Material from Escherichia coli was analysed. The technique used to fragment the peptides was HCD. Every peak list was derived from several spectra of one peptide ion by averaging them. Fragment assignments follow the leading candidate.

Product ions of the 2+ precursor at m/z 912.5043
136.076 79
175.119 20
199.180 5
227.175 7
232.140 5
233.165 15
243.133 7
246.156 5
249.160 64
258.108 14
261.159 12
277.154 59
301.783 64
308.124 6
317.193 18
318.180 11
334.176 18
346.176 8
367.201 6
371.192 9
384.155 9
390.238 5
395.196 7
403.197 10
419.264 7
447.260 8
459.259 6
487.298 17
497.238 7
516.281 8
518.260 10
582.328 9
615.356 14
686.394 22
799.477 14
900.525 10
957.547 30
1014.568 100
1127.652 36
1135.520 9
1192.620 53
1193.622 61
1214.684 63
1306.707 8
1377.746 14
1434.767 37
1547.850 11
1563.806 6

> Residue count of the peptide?
Residues: 18.

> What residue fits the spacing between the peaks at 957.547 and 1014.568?
The interval measures 57.021 and matches glycine (G), residue mass 57.021.

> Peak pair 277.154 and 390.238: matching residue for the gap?
Spacing 113.084 -> leucine or isoleucine (L/I), residue mass 113.084.

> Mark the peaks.
175.119 (y1 +R), 246.156 (y2 +A), 317.193 (y3 +A), 487.298 (y5 +GI), 615.356 (y6 +Q), 686.394 (y7 +A), 799.477 (y8 +L), 900.525 (y9 +T), 957.547 (y10 +G), 1014.568 (y11 +G), 1127.652 (y12 +L), 1214.684 (y13 +S), 1377.746 (y14 +Y), 1434.767 (y15 +G), 1547.850 (y16 +L), 277.154 (b2 +YL), 390.238 (b3 +L), 447.260 (b4 +G), 249.160 (a2), 419.264 (a4), 199.180 (internal LL-CO), 227.175 (internal LL), 308.124 (internal GYS), 334.176 (internal LGY), 136.076 (imm Y)

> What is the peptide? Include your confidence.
{"YLLGYSLGGTLAQGIAAR": "99%"}